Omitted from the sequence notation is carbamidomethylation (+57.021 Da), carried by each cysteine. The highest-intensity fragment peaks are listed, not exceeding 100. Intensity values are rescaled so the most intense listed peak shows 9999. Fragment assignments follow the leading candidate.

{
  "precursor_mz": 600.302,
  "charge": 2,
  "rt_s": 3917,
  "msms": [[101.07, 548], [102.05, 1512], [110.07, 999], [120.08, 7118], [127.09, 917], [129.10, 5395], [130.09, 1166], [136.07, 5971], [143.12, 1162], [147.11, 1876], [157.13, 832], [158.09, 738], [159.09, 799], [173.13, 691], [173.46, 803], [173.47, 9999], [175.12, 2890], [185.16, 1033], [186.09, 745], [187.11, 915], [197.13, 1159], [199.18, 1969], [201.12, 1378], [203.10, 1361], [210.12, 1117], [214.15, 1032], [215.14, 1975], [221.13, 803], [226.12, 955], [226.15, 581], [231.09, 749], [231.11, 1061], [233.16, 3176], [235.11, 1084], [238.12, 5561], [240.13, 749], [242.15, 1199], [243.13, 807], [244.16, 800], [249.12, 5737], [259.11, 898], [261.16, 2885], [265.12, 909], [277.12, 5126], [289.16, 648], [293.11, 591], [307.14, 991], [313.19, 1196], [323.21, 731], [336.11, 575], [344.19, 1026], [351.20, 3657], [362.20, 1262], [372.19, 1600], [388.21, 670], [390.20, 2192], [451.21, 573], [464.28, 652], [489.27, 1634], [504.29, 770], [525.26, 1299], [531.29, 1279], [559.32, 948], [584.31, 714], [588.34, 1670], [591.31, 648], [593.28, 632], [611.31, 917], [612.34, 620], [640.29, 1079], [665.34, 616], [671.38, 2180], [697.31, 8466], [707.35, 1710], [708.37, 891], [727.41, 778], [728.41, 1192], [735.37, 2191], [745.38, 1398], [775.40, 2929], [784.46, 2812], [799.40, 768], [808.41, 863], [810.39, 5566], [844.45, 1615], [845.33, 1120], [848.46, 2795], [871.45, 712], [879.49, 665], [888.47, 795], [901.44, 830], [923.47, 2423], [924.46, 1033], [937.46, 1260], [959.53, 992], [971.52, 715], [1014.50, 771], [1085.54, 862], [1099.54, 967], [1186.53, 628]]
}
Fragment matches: 102.05 a1 | 120.08 Imm-F | 129.10 y1-18 | 130.09 y1-17 | 136.07 Imm-Y | 147.11 y1 | 249.12 a2 | 259.11 b2-18 | 261.16 y2 | 277.12 b2 | 344.19 y3-18 | 362.20 y3 | 372.19 b3-18 | 390.20 b3 | 525.26 y4 | 640.29 y5 | 697.31 y6 | 810.39 y7 | 923.47 y8
Suggested sequence: EFLIGDYTNK
Estimated probability: 0.99
Competing matches: none found
Elemental formula: C55H82N12O18 | Matched intensity: 37% | Bond coverage: 8 of 9 | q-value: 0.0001 | Protein match: Collagen alpha-6(VI) chain (H4Q32_017381, A0ABQ8LZM1) | Position in protein: 29-38

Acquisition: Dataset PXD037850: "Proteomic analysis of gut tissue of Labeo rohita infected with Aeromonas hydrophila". The sample was obtained from Labeo rohita. Recorded for this sample: material: intestine tissue; treatment: vehicle (PBS injection); time: 48 hours post infection. For digestion, trypsin was used. Precursors were fragmented using HCD; instrument: Orbitrap Fusion.